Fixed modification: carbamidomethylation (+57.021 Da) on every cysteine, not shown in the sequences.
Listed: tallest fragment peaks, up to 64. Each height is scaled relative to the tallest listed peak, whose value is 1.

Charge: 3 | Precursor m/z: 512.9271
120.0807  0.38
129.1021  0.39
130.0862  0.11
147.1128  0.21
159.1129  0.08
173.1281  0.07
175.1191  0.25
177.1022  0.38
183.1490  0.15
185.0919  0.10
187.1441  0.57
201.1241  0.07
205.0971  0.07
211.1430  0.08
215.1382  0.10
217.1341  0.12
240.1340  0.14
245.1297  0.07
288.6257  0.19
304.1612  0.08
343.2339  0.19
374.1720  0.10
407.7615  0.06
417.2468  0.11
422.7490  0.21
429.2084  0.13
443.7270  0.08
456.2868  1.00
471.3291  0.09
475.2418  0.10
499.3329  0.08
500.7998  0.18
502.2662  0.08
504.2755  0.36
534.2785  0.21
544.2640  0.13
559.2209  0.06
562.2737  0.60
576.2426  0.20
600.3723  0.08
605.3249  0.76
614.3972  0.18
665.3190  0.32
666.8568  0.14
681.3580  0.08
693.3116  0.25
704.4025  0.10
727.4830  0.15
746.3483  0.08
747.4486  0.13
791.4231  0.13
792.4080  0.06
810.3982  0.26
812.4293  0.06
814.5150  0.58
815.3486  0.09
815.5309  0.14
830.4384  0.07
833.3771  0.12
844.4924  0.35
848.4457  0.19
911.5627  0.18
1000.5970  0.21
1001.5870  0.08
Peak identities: y1 (175.1191); b5 2+ (288.6257); y2 (304.1612); y3 (417.2468); b4 (429.2084); y4 (504.2755); b5-NH3 (559.2209); b5 (576.2426); y5 (605.3249); b7 (746.3483); y7 (791.4231); y8-H2O (830.4384); b8 (833.3771); y8 (848.4457)
Peptide matches: {"KADNM[Oxidation]IGSVTSIER": 0.99}
Monoisotopic mass: 1535.7614 Da; Backbone bonds with an ion: 10 of 13; Observed mass: 1535.759 Da; Order taken from the database: K1-N4

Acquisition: Proteins were cut into peptides with trypsin. Tandem mass spectra were obtained on Orbitrap Exploris 480 by means of HCD fragmentation.